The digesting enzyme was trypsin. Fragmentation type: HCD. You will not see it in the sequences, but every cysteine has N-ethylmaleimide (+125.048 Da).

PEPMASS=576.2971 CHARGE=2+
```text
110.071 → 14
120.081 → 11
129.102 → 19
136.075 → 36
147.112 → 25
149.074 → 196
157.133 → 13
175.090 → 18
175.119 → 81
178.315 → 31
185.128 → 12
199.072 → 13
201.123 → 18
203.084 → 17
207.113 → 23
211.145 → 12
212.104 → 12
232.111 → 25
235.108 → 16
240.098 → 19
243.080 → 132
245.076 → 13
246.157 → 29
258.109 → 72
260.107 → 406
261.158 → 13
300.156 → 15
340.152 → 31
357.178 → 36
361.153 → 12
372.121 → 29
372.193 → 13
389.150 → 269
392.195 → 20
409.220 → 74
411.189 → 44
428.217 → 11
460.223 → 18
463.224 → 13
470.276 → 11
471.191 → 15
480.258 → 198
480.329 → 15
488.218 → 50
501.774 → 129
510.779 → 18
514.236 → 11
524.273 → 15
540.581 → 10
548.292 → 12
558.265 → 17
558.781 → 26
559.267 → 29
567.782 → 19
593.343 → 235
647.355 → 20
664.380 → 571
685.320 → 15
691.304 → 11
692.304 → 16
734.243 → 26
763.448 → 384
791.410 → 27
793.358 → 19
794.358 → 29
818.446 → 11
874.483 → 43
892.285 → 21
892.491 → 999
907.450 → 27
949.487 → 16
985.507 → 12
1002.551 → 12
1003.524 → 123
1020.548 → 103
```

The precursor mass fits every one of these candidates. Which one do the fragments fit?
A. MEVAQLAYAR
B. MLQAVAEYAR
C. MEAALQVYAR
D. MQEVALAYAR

Candidate D. Count of matched b and y ions: 7 for A, 6 for B, 5 for C and 13 for D.

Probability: 0.99
Marked peaks: 136.075 immonium Y, 157.133 internal AL-CO, 175.119 y1, 185.128 internal AL, 207.113 internal AY-CO, 232.111 a2, 235.108 internal AY, 240.098 internal QE-H2O, 243.080 b2-NH3, 246.157 y2, 258.109 internal QE, 260.107 b2, 300.156 internal EVA, 357.178 internal QEV, 361.153 a3, 372.121 b3-NH3, 389.150 b3, 392.195 y3-NH3, 409.220 y3, 428.217 internal QEVA, 460.223 a4, 471.191 b4-NH3, 480.258 y4, 488.218 b4, 501.774 y9-H2O 2+, 510.779 y9 2+, 567.782 prec-NH3 2+, 593.343 y5, 647.355 y6-NH3, 664.380 y6, 763.448 y7, 874.483 y8-H2O, 892.491 y8, 1003.524 y9-NH3, 1020.548 y9